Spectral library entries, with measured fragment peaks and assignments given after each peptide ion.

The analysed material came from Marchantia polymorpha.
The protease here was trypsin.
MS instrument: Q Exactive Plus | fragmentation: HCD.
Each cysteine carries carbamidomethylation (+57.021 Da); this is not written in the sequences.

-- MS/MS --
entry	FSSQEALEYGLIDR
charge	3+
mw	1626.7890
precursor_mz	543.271
102.055 = 39 [imm(E)]
110.071 = 6
119.049 = 5
120.081 = 20 [imm(F)]
129.103 = 10
130.050 = 7
130.086 = 6
136.076 = 100 [imm(Y)]
143.118 = 8
147.113 = 14
155.081 = 17
173.092 = 10
175.119 = 36 [y1+]
183.076 = 16
197.128 = 6
199.181 = 15 [int(LI-CO)]
201.087 = 8
207.113 = 6 [a2+]
215.139 = 11 [int(LE-CO)]
216.098 = 5 [int(SQ)]
221.091 = 7 [int(YG)]
227.175 = 8 [int(LI)]
235.108 = 4 [b2+]
243.134 = 15 [int(LE)]
273.120 = 5 [y2-NH3+]
290.147 = 11 [y2+]
312.119 = 12
329.146 = 5 [int(QEA)]
368.703 = 5 [y6++]
403.230 = 33 [y3+]
414.234 = 14
414.736 = 15
425.201 = 6
432.178 = 5
470.251 = 6
478.754 = 4
479.257 = 9
485.199 = 4
503.211 = 5
516.314 = 18 [y4+]
535.297 = 8
535.800 = 18
551.292 = 4
573.335 = 78 [y5+]
579.239 = 8 [b5+]
591.335 = 4
591.837 = 6
592.341 = 21
614.257 = 4
632.263 = 5 [b6-H2O+]
648.888 = 6
650.277 = 13 [b6+]
690.403 = 7
709.364 = 7
736.399 = 54 [y6+]
763.358 = 5 [b7+]
827.465 = 8
847.428 = 7 [y7-H2O+]
865.441 = 23 [y7+]
892.405 = 5 [b8+]
956.500 = 6
957.509 = 9
978.513 = 4
1070.578 = 4
Certainty: 99%

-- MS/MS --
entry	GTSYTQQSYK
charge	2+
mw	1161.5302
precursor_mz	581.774
101.072 = 10 [imm(Q)]
113.071 = 22
129.103 = 43 [y1-H2O+]
130.087 = 15 [y1-NH3+]
131.082 = 58 [a2+]
136.076 = 62 [imm(Y)]
141.066 = 24 [b2-H2O+]
147.113 = 41 [y1+]
157.134 = 6
159.076 = 44 [b2+]
169.098 = 14
175.120 = 18
182.094 = 7
183.077 = 11
189.088 = 6 [int(TS)]
200.104 = 10
210.088 = 17
211.146 = 7
223.108 = 65 [int(SY-CO)]
228.098 = 41 [b3-H2O+]
230.114 = 13 [int(TQ)]
246.109 = 5 [b3+]
248.161 = 10
250.168 = 7
251.103 = 16 [int(SY)]
265.120 = 6 [int(YT)]
302.117 = 16
310.176 = 17 [y2+]
329.147 = 5
333.166 = 11
337.185 = 15
341.221 = 8
345.158 = 10
355.198 = 16
358.174 = 9 [int(TQQ)]
363.169 = 9
397.209 = 31 [y3+]
413.234 = 8
414.234 = 16
436.218 = 10
450.219 = 7 [y7-H2O++]
485.222 = 5
492.211 = 5 [b5-H2O+]
493.734 = 57 [y8-H2O++]
508.245 = 14 [y4-NH3+]
510.231 = 6
518.147 = 6
518.231 = 9
525.272 = 26 [y4+]
533.237 = 9
564.313 = 14
572.773 = 11 [prec-H2O++]
590.261 = 6
635.317 = 11 [y5-H2O+]
636.301 = 15 [y5-NH3+]
653.326 = 26 [y5+]
723.347 = 6
737.354 = 8 [y6-NH3+]
754.374 = 100 [y6+]
900.428 = 6
917.438 = 34 [y7+]
986.459 = 7 [y8-H2O+]
987.457 = 8 [y8-H2O+ 13C]
1004.469 = 50 [y8+]
Certainty: 99%

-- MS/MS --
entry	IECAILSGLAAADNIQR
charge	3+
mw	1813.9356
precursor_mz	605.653
102.055 = 7 [imm(E)]
115.087 = 21 [int(AA-CO)]
120.081 = 15
129.102 = 8
133.042 = 7 [imm(C(cam))]
136.075 = 9
141.066 = 5
143.081 = 26 [int(AA)]
143.117 = 11 [int(GL-CO)]
147.112 = 8
157.133 = 6 [int(AI-CO)]
159.091 = 5
171.112 = 8 [int(GL)]
175.118 = 34 [y1+]
183.113 = 6 [int(LS-H2O)]
185.128 = 5 [int(AI)]
199.180 = 5
201.123 = 6 [int(LS)]
215.138 = 15 [a2+]
232.074 = 7 [int(CA)]
240.134 = 6 [int(LSG-H2O)]
242.149 = 5 [int(IQ)]
243.133 = 18 [b2+]
258.145 = 10 [int(LSG)]
286.150 = 9 [y2-NH3+]
303.177 = 17 [y2+]
345.159 = 19 [int(CAI)]
350.687 = 7
361.117 = 6 [int(ECA)]
383.190 = 8
385.198 = 12 [y7-H2O++]
394.206 = 6 [y7++]
403.163 = 7 [b3+]
413.708 = 21
416.260 = 12 [y3+]
474.199 = 22 [b4+]
479.256 = 9
509.231 = 6
514.774 = 6 [y10++]
530.304 = 43 [y4+]
559.285 = 7 [a5+]
587.284 = 30 [b5+]
600.240 = 11
645.330 = 60 [y5+]
699.343 = 6 [y6-NH3+]
700.365 = 8 [b6+]
713.327 = 22
716.366 = 95 [y6+]
731.338 = 12
735.304 = 5
769.394 = 5 [b7-H2O+]
770.373 = 7 [y7-NH3+]
787.403 = 100 [b7+]
789.400 = 5
816.415 = 6
826.413 = 17 [b8-H2O+]
827.405 = 7
837.906 = 7
844.419 = 34 [b8+]
858.440 = 61 [y8+]
957.492 = 7
971.508 = 6
1028.542 = 11 [b10+]
1115.587 = 9 [y11+]
Certainty: 99%

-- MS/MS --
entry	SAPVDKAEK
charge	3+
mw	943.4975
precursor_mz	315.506
101.108 = 1 [imm(K)]
102.055 = 2 [imm(E)]
113.071 = 2
129.102 = 24 [y1-H2O+]
130.077 = 1
130.086 = 15 [y1-NH3+]
131.082 = 100 [a2+]
136.076 = 1
141.102 = 5 [int(AP-CO)]
147.113 = 22 [y1+]
159.076 = 27 [b2+]
159.090 = 1
169.097 = 7 [int(AP)]
169.133 = 36 [int(PV-CO)]
173.092 = 2
175.119 = 2
187.108 = 1 [int(VD-CO)]
197.128 = 10 [int(PV)]
215.102 = 1 [int(VD)]
226.119 = 4
226.154 = 2
228.134 = 1 [a3+]
234.144 = 2
240.135 = 2
244.130 = 5 [int(DK)]
244.165 = 9
257.141 = 2
258.145 = 5 [y2-H2O+]
262.816 = 27 [y7+++]
265.632 = 2
276.155 = 3 [y2+]
295.661 = 4 [y5++]
297.154 = 2
297.191 = 2
312.155 = 6 [int(PVD)]
329.181 = 3 [y3-H2O+]
329.673 = 3
343.197 = 2 [int(VDK)]
345.195 = 7 [y6++]
347.192 = 10 [y3+]
357.177 = 1
362.203 = 2
384.715 = 5 [y7-H2O++]
393.721 = 35 [y7++]
393.773 = 1
396.224 = 3
414.234 = 3 [int(VDKA)]
429.241 = 1 [y8++]
440.250 = 3 [int(PVDK)]
444.208 = 3 [int(DKAE)]
457.277 = 2 [y4-H2O+]
462.218 = 2
475.288 = 8 [y4+]
493.277 = 2
511.288 = 2 [int(PVDKA)]
543.278 = 5
561.289 = 1
572.303 = 3 [y5-H2O+]
573.295 = 1
590.313 = 25 [y5+]
640.326 = 2 [int(PVDKAE)]
658.336 = 1
671.368 = 2 [y6-H2O+]
689.382 = 21 [y6+]
Certainty: 99%

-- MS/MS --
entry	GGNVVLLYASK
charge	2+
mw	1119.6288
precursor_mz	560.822
110.071 = 6
115.050 = 17 [b2+]
120.081 = 22
129.102 = 15 [y1-H2O+]
130.086 = 8 [y1-NH3+]
136.075 = 28 [imm(Y)]
141.102 = 4
147.113 = 14 [y1+]
157.133 = 3
169.097 = 7
171.149 = 17 [int(VV-CO)]
172.071 = 7 [int(GN)]
175.119 = 8
184.071 = 5
185.164 = 3 [int(VL-CO)]
186.123 = 16 [int(NV-CO)]
199.144 = 5 [int(VV)]
199.180 = 5 [int(LL-CO)]
201.098 = 4 [a3+]
207.112 = 9 [int(YA-CO)]
213.158 = 7 [int(VL)]
214.118 = 9 [int(NV)]
216.134 = 4 [y2-H2O+]
226.118 = 4
227.175 = 5 [int(LL)]
229.093 = 88 [b3+]
234.144 = 20 [y2+]
235.108 = 4 [int(YA)]
279.098 = 4
283.140 = 26
300.166 = 55 [a4+]
305.181 = 26 [y3+]
326.244 = 10 [int(VLL)]
328.161 = 30 [b4+]
337.187 = 6
348.190 = 4 [int(LYA)]
364.162 = 5
382.207 = 38
390.236 = 7 [int(LLY)]
399.233 = 4 [a5+]
403.231 = 4
410.201 = 9 [b5-NH3+]
427.229 = 8 [b5+]
447.259 = 4
461.272 = 6 [int(LLYA)]
468.244 = 37 [y4+]
493.212 = 6
495.293 = 7
511.233 = 6
516.308 = 4
571.272 = 6
581.329 = 31 [y5+]
694.411 = 69 [y6+]
727.312 = 4
793.480 = 100 [y7+]
794.293 = 4
803.463 = 5
809.310 = 6
892.551 = 12 [y8+]
893.393 = 6
922.388 = 22
985.409 = 5
1004.492 = 3
1021.455 = 6
Certainty: 99%

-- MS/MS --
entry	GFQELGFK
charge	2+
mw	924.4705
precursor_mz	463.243
101.071 = 14 [imm(Q)]
102.055 = 1 [imm(E)]
120.081 = 71 [imm(F)]
120.090 = 1
129.102 = 11 [y1-H2O+]
130.086 = 7 [y1-NH3+]
136.075 = 2
141.066 = 1
143.117 = 2 [int(LG-CO)]
147.112 = 15 [y1+]
159.076 = 2
165.102 = 1
167.055 = 2
171.113 = 2 [int(LG)]
175.119 = 2
177.102 = 100 [a2+]
181.133 = 2
185.165 = 1
199.106 = 1
201.123 = 2
205.097 = 14 [b2+]
213.085 = 1
222.123 = 2
230.112 = 2 [int(QE-CO)]
234.144 = 1
240.097 = 2 [int(QE-H2O)]
241.080 = 2
258.107 = 5 [int(QE)]
272.171 = 2
276.133 = 2 [int(FQ)]
294.181 = 7 [y2+]
300.155 = 1 [int(ELG)]
326.170 = 1
333.154 = 3 [b3+]
351.201 = 22 [y3+]
352.191 = 13 [y6-H2O++]
353.181 = 1 [int(QEL-H2O)]
354.164 = 5
359.027 = 6
360.027 = 17
361.025 = 2
361.197 = 2 [y6++]
371.191 = 1 [int(QEL)]
377.694 = 2
410.202 = 2
411.186 = 6
412.234 = 5
419.227 = 1
426.215 = 1 [y7-NH3++]
430.088 = 10
431.086 = 2
446.118 = 1
454.233 = 1 [prec-H2O++]
529.277 = 1
530.262 = 1
557.270 = 2 [b5-H2O+]
575.322 = 5 [y5-H2O+]
593.327 = 19 [y5+]
685.357 = 1
686.351 = 1
703.377 = 8 [y6-H2O+]
704.359 = 31 [y6-NH3+]
721.385 = 30 [y6+]
726.406 = 3
Certainty: 90%